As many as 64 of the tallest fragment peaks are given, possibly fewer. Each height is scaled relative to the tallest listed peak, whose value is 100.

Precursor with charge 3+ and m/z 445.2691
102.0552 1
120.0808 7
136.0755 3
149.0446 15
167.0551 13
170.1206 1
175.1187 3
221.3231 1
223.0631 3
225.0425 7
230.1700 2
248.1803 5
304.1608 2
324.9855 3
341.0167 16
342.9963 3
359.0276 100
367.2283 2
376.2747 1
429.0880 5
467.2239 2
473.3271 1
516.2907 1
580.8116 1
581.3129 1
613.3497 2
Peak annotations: 376.27: y1 +K[+229.1629], 613.35: b4, 230.17: whole tag
Assignment: [+229.1629]-TPQGVVM[+15.9949]K[+229.1629] - good, 90%
Formula: C53[13C]8H106N12[15N]2O16S
Theoretical neutral mass: 1332.7841 Da
Mass error: +1.0 ppm
Explained intensity: 2%
Backbone bonds with an ion: 2 of 7
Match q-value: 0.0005
Protein match: Uncharacterized protein (DQK91_05520, A0A6P1ZLS7)
Location: 12-19
Species: Oceanidesulfovibrio marinus
Neutral mass: 1332.785 Da
Order not shown by the fragments: T1-G4, V5-M7

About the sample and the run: The sample originates from Oceanidesulfovibrio marinus. The sample: run type: fraction series; strain: CS1; material: cells. Enzyme: trypsin. For these measurements the instrument was Q Exactive Plus and fragmentation was done by HCD.